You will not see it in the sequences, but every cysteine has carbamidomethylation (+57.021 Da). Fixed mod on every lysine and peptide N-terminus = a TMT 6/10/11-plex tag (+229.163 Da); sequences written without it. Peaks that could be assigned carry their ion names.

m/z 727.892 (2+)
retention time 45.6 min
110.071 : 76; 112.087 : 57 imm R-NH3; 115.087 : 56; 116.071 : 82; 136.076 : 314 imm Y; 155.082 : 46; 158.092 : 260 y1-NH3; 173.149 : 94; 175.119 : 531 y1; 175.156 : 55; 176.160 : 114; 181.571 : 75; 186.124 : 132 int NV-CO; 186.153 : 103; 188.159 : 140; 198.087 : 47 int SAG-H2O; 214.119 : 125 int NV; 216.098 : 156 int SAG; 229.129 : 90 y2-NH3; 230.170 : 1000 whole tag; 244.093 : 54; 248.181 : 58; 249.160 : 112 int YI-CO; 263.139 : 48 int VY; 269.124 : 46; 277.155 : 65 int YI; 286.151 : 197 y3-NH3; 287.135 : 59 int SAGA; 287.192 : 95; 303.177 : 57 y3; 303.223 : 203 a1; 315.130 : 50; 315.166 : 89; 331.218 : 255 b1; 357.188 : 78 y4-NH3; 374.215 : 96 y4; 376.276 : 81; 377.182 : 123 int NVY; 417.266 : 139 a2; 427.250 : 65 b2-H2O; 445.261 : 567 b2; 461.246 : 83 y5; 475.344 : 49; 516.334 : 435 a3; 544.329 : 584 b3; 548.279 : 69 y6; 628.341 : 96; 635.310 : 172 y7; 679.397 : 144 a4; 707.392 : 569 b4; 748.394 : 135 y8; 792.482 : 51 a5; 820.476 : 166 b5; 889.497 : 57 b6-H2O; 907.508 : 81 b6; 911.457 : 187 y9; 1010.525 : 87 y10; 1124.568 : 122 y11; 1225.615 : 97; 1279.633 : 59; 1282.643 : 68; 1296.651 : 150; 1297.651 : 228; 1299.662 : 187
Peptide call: TNVYISSSAGAR
Posterior probability: 0.99
Alternatives: none
Modified residues: only the fixed ones; Molecular formula: C59[13C]4H104N17[15N]O21; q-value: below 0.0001; Protein match: Sortilin-related receptor (Sorl1, O88307); Residues: 518-529; Species: Mus musculus; Neutral mass: 1453.769 Da

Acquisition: Origin (species): Mus musculus. Conditions of this sample: strain: C57BL/6J background; material: hippocampus; time: postnatal day 20; extract: total proteome (phospho-enrichment flow-through), high-pH reversed-phase fraction; tmt mix: 5 control and 5 Ndr1/2 double knockout hippocampi; fraction: high-pH fraction 4. Protein digestion was performed with trypsin. Which instrument and fragmentation? Orbitrap Eclipse and HCD.